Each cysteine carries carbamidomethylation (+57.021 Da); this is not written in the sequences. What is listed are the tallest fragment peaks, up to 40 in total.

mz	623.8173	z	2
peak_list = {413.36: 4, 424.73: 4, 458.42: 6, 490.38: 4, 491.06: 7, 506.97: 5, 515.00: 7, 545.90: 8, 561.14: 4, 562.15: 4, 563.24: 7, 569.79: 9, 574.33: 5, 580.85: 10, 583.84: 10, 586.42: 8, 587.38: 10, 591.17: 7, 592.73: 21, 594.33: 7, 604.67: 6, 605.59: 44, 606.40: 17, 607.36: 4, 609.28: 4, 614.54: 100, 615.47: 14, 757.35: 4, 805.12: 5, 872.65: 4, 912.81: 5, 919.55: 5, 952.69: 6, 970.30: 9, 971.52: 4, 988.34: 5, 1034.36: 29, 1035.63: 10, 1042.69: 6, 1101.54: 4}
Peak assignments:
919.55 → y8
1034.36 → y9 +D
574.33 → y10 2+ +L
586.42 → y5-NH3
970.30 → b9-NH3
614.54 → parent-H2O 2+
Proposed peptide: VLDDSNVEDIK
Certainty: 90%
Competing matches: none
Modified residues: none
Monoisotopic mass: 1245.6089 Da
Mass error: +9.0 ppm
Intensity explained: 36%
Protein match: NAD-dependent epimerase/dehydratase domain-containing protein (M408DRAFT_67513, A0A0C3BC49)
Position in protein: 127-137
Precursor neutral mass: 1245.620 Da

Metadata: Organism: Serendipita vermifera MAFF 305830. The study characterises how two endomycorrhizal Serendipitaceae fungi, Serendipita vermifera and Serendipita bescii, respond at the protein level to nitrogen or phosphorus starvation in vitro. Each fungus was grown in control, nitrogen-starved and phosphorus-starved conditions in biological triplicate, and the culture supernatant proteome was profiled, mostly with duplicate injections. Conditions of this sample: method: 2D LC-MS/MS, LTQ Orbitrap. The digestion used trypsin. Fragment m/z values are accurate only to about 0.5.